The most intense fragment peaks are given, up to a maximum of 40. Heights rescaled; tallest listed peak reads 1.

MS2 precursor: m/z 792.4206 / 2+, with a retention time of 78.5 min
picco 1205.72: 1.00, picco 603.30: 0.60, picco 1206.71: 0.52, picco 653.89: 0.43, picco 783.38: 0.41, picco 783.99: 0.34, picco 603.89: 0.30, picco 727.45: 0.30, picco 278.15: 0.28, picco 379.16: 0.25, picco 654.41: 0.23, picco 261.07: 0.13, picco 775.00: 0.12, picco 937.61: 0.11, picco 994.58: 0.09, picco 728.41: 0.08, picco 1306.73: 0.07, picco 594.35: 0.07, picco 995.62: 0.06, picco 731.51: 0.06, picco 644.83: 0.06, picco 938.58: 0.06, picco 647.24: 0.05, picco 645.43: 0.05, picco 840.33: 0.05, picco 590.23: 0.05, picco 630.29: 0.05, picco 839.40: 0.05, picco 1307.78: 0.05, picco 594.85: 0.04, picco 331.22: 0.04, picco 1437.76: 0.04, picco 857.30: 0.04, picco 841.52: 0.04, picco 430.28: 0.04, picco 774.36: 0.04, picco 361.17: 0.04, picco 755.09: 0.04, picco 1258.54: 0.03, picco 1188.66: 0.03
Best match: NYTPNGPIPAEVAIK (confidence 99%)
Calculated mass: 1582.8355 Da; Matched intensity: 77%; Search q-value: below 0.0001; Taxon: Prymnesium parvum; Residues the ladder does not order: N1-Y2, P4-N5, P7-I8, P9-E11, A13-I14
Marked peaks: 331.22 [y3], 430.28 [y4], 727.45 [y7], 937.61 [y9], 994.58 [y10], 1205.72 [y12], 603.30 [y12++], 653.89 [y13++], 278.15 [b2], 379.16 [b3], 590.23 [b5], 647.24 [b6], 857.30 [b8], 1437.76 [b14], 1188.66 [y12-NH3], 594.35 [y12-H2O++], 644.83 [y13-H2O++], 261.07 [b2-NH3], 361.17 [b3-H2O], 839.40 [b8-H2O], 840.33 [b8-NH3], 783.38 [parent-H2O++], 728.41 [y7 13C], 938.58 [y9 13C], 995.62 [y10 13C], 1206.71 [y12 13C]

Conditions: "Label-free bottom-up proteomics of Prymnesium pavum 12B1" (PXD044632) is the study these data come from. The sample was taken from Prymnesium parvum. Recorded for this sample: strain: 12B1; material: lyophilized cell pellet; extract: tryptic peptides (urea/SDS lysate). Proteolysis: trypsin. The peptide ions were fragmented by CID; the mass spectrometer was Orbitrap Fusion. Expect fragment mass errors of up to 0.5 m/z.